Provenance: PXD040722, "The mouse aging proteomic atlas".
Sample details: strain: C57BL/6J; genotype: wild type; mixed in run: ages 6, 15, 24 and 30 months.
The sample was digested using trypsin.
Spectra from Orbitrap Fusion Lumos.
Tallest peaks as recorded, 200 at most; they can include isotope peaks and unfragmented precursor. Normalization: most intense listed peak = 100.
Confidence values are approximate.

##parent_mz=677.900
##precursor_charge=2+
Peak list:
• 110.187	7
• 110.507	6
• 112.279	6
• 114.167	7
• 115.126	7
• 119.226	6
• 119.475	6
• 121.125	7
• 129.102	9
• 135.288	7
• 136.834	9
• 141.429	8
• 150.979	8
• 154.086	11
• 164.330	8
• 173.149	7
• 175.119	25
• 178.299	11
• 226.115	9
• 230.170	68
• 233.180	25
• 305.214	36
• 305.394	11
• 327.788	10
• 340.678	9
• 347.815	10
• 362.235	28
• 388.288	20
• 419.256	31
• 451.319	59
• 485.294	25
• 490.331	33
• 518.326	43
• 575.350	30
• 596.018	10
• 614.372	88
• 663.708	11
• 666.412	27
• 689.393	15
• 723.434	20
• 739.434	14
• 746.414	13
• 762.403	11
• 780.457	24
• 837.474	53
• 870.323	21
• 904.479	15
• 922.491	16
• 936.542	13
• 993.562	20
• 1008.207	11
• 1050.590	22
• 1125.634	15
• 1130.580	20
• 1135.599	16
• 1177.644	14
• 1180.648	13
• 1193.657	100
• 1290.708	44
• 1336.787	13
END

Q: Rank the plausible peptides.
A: [TMTpro]-GGVGGGGGTK[TMTpro] (99%)

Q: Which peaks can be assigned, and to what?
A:
451.319 y1
837.474 y7
518.326 b3
305.214 intact tag
490.331 a3
419.256 b2
575.350 b4
362.235 b1
666.412 y4
780.457 y6
723.434 y5
993.562 y9
904.479 b9
689.393 b6
746.414 b7
936.542 y8

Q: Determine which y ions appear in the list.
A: y1, y4, y5, y6, y7, y8 and y9.

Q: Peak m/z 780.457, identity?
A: m/z: 780.457 | Ion: y6 | Description: the last 6 residues (GGGGTK), charge 1+

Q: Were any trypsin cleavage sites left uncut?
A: Zero.